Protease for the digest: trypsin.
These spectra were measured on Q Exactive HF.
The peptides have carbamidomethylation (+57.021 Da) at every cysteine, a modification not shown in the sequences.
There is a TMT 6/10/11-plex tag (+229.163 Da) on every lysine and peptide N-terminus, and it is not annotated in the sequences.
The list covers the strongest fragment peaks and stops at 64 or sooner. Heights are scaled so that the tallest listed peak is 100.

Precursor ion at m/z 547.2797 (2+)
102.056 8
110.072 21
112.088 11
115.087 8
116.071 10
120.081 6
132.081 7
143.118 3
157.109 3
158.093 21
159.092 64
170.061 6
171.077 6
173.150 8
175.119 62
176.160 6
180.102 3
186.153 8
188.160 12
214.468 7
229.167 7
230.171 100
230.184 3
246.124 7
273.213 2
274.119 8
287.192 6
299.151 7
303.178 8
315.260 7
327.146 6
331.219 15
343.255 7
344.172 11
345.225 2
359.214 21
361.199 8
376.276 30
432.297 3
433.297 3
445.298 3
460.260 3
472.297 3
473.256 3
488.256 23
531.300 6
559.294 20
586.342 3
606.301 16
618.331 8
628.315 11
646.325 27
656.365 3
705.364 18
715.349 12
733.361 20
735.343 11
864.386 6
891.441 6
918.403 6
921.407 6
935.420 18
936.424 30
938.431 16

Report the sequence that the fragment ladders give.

The precursor ion (m/z 547.2797, charge 2+) has a neutral mass of 1092.545 Da.

y ions: C-terminus first, starting mass water plus a proton (19.018):
y1 175.119: +156.101 = R
y2 361.199: +186.080 = W
y? 606.301: +245.102 = tentatively M + N, order unknown
y? 735.343: +129.042 = E
Between the last y ion and the whole peptide (MH+): 358.21 = E with the terminal +229.16

Reading from the N-terminal end, the b series starts at a proton (1.007):
b1 359.214: +358.207 = E with the terminal +229.16
b2 488.256: +129.042 = E
b3 559.294: +71.038 = A
b4 646.325: +87.031 = S
b5 733.361: +87.036 = S
From the last b ion to the whole peptide (MH+, less water): 342.18 = tentatively R + W, order unknown

Sequence matched: EEASSWR (theoretical mass 1092.540 Da).

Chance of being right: 99%
What each peak is: 102.06 imm E, 112.09 imm R-NH3, 157.11 y1-H2O, 158.09 y1-NH3, 159.09 imm W, 175.12 y1, 230.17 cleaved tag, 246.12 internal SW-CO, 274.12 internal SW, 331.22 a1, 344.17 y2-NH3, 359.21 b1, 361.20 y2, 460.26 a2, 488.26 b2, 531.30 a3, 559.29 b3, 606.30 y5, 618.33 a4, 628.32 b4-H2O, 646.33 b4, 705.36 a5, 715.35 b5-H2O, 733.36 b5, 735.34 y6